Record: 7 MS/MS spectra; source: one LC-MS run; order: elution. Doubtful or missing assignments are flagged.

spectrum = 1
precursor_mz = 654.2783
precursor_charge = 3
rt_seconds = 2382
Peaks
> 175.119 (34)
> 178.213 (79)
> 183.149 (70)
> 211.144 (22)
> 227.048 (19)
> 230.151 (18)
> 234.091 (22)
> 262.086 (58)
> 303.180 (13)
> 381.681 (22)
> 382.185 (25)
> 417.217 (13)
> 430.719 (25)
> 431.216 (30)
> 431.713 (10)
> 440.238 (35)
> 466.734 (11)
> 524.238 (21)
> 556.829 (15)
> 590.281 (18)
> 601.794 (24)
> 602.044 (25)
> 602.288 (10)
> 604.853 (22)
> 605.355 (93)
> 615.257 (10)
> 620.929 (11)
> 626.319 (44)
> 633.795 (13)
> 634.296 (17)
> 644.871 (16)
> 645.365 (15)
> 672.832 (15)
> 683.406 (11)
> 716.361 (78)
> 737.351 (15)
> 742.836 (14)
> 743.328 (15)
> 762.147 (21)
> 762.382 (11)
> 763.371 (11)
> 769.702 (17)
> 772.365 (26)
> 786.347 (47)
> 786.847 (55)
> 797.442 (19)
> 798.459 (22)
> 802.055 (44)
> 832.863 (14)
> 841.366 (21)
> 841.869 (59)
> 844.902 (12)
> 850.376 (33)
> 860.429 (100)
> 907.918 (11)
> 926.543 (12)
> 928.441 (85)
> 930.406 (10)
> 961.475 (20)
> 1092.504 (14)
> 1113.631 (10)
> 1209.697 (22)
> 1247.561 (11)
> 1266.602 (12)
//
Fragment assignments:
y6: 860.429
y13-17^2: 841.869
b2: 262.086
y12^2 13C: 786.847
y12^2: 786.347
y4: 626.319
y3: 440.238
y1: 175.119
y13^2: 850.376
y5^2: 382.185
y6^2: 430.719
a2: 234.091
y13-18^2: 841.366
y7: 961.475
y9^2: 590.281
y10^2 13C: 634.296
y8: 1092.504
y11^2: 742.836
y10^2: 633.795
y2: 303.180
y10: 1266.602
y5: 763.371
y14^2: 930.406
Matches: {"TC(+57.02)QSW(+31.99)SSMTPHWHQR": "90%"}
Mods: carbamidomethylation on C2 and dioxidation on W5
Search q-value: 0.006
Order taken from the database: none

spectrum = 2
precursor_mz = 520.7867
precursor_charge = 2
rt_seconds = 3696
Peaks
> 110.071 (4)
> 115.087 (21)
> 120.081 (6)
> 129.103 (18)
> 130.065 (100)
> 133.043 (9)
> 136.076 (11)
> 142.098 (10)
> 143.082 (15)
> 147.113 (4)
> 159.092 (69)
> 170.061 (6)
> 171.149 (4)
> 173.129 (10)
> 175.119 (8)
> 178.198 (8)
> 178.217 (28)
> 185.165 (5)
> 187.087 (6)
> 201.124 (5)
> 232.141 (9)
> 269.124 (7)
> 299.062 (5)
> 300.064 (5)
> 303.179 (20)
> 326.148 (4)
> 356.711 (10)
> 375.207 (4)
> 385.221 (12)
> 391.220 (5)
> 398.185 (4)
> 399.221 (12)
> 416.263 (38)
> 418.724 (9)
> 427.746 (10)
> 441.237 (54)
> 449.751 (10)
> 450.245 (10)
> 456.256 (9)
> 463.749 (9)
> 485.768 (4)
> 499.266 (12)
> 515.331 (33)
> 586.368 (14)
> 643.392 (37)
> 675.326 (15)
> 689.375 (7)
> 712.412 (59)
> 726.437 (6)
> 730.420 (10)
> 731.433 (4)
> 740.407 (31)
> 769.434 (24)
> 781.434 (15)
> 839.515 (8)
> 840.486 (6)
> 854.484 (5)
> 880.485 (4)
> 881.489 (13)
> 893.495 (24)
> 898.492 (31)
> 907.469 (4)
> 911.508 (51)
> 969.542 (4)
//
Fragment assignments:
imm. W: 159.092
y8: 712.412
y9-17^2: 441.237
y4: 416.263
y7: 643.392
y5: 515.331
y9: 898.492
a2: 115.087
y3: 303.179
b2: 143.082
y6: 586.368
y8^2: 356.711
y9^2: 449.751
y2: 232.141
y1: 175.119
b4: 398.185
y9-18: 880.485
Matches: {"AAWS(-18.01)GAVLAGR": "90%"}
Mods: dehydration on S4
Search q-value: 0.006
Order taken from the database: none

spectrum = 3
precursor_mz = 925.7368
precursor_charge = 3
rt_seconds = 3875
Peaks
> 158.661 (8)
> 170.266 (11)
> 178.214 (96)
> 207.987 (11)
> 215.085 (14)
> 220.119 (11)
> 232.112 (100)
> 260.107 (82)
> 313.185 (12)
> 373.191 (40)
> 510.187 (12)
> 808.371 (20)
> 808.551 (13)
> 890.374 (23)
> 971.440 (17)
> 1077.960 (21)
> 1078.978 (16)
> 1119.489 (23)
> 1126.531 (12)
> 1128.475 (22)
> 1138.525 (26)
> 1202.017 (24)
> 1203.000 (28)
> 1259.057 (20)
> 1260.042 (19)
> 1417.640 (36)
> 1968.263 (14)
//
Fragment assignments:
a2: 232.112
b2: 260.107
b3: 373.191
y11: 1417.640
y20^2: 1202.017
y19-18^2: 1119.489
y19^2: 1128.475
y18^2: 1077.960
y6: 808.371
y7: 971.440
Matches: {"C(+57.02)VLFTYGGC(+57.02)QGN(+0.98)GNKFYSEKEC(+57.02)R": "85%", "C(+57.02)VLFTYGGC(+57.02)QGNGN(+0.98)KFYSEKEC(+57.02)R": "5%"}
Same sequence; the site is what is uncertain.
Mods: carbamidomethylation on C1, carbamidomethylation on C9, deamidation on N12 and carbamidomethylation on C22
Order taken from the database: C1-V2, Y6-N12, G13-F16, S18-R23

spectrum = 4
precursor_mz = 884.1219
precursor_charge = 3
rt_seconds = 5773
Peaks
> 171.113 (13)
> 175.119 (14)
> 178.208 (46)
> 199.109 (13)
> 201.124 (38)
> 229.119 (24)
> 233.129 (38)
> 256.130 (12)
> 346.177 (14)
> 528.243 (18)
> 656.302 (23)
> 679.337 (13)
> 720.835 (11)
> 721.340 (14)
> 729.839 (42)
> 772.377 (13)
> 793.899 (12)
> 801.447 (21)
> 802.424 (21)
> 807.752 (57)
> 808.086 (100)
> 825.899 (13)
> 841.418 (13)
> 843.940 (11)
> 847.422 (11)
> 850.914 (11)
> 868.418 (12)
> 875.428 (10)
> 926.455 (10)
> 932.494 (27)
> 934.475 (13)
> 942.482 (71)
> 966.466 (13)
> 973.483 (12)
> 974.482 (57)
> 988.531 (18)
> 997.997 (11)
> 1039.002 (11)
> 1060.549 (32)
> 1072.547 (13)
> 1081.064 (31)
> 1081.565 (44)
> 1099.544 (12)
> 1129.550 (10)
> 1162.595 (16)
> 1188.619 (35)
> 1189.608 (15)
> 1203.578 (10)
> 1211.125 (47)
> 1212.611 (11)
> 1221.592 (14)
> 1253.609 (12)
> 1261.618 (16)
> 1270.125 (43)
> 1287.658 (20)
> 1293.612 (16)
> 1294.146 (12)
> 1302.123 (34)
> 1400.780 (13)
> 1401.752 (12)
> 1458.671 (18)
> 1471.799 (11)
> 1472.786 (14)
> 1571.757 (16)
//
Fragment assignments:
y20^3 13C: 808.086
y20^3: 807.752
y20^2: 1211.125
y18^2 13C: 1081.565
a2: 201.124
y9: 1188.619
y8: 1060.549
y18^2: 1081.064
y7: 932.494
b2: 229.119
y6: 801.447
y10: 1287.658
b5-18: 528.243
b14-18: 1571.757
y19^2: 1162.595
y11: 1400.780
y18-17^2: 1072.547
y12: 1471.799
b15-17^2: 850.914
Matches: {"VEPYGENFNKALVQQMEQLRQK as its M+1 isotope": "90%"}
Mods: none
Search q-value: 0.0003
Order taken from the database: V1-E2, G5-K10, E17-K22

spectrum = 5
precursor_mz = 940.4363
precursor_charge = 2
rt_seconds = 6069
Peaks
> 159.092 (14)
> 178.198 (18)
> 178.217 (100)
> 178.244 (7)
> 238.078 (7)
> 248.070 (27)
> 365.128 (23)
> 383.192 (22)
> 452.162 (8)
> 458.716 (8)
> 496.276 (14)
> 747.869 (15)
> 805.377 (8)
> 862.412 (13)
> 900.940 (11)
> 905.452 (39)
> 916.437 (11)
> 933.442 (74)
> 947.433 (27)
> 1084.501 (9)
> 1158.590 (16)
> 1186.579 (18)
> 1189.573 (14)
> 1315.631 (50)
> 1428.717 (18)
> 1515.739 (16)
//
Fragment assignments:
b8: 933.442
b12: 1315.631
a8: 905.452
y8: 947.433
int. SC(+57.02): 248.070
y2: 365.128
int. PGVE: 383.192
b11: 1186.579
b13: 1428.717
b14: 1515.739
a11: 1158.590
imm. W: 159.092
int. PGVEI: 496.276
b7: 862.412
y3: 452.162
b8-17^2: 458.716
b6: 805.377
Matches: {"RLDYQEGAPGVEISC(+57.02)W": "90%"}
Mods: carbamidomethylation on C15
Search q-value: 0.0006
Order taken from the database: R1-E6, P9-V11, C15-W16

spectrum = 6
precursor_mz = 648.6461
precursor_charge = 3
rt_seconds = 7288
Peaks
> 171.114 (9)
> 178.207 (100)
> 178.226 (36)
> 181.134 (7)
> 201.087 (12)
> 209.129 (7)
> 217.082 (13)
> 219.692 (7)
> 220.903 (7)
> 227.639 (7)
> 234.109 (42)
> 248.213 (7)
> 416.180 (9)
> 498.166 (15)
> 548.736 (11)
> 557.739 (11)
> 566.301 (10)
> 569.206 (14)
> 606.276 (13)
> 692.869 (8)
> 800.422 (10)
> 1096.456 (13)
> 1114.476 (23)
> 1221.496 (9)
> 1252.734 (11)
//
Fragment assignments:
y2: 234.109
b11: 1114.476
b5: 498.166
b6: 569.206
b11-18: 1096.456
y2-17: 217.082
b11-18^2: 548.736
b11^2: 557.739
y4-18: 416.180
Matches: {"C(+39.99)AGPEAMKGQTLLAVAESQ": "35%"}

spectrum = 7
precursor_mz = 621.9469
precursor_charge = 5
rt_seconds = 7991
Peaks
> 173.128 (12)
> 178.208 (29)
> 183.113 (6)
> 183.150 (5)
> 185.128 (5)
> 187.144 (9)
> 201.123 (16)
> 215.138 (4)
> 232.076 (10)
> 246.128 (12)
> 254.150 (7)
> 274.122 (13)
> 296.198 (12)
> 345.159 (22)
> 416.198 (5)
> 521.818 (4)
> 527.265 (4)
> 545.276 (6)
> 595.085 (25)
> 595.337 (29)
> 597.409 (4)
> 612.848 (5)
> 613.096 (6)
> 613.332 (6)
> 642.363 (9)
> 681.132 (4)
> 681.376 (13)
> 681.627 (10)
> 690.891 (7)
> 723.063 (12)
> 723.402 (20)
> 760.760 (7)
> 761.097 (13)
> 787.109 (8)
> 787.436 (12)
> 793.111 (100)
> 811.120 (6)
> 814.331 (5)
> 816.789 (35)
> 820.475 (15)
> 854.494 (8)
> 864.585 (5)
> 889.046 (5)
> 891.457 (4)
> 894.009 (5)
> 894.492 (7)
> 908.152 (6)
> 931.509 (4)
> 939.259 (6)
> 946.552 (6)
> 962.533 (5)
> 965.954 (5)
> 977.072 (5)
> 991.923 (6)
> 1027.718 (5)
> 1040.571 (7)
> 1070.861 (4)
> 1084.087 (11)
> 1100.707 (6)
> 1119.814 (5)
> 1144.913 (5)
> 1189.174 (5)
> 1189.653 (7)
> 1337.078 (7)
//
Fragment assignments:
y20^3: 793.111
y21^3: 816.789
int. LAC(+57.02): 345.159
y18^3 13C: 723.402
b2: 201.123
y13^2: 820.475
y19^3 13C: 761.097
int. C(+57.02)L: 274.122
int. C(+57.02)L-28: 246.128
b3-18: 296.198
a2: 173.128
y18^3: 723.063
y18^2: 1084.087
int. AC(+57.02): 232.076
int. TL-28: 187.144
y22^3: 854.494
y17^2: 1040.571
y19^3: 760.760
y11-18^2: 690.891
b2-18: 183.113
b5: 545.276
int. LA: 185.128
y14^2: 894.009
int. AC(+57.02)LA: 416.198
y15^2: 962.533
y20^2: 1189.174
y5: 597.409
y24^3: 931.509
int. TL: 215.138
b5-18: 527.265
Matches: {"VTLAC(+57.02)LAPLSGVHFQLW(+15.99)RGEKELLVPR": "35%"}

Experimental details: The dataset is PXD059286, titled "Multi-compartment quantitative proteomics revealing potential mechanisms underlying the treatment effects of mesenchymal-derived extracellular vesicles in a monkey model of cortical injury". organism=Macaca mulatta. The sample: material: depleted plasma; health: cortical injury of primary motor cortex; time: 14 days after injury (before second infusion). Protein cleavage by trypsin. These are HCD spectra acquired on Orbitrap Fusion Lumos.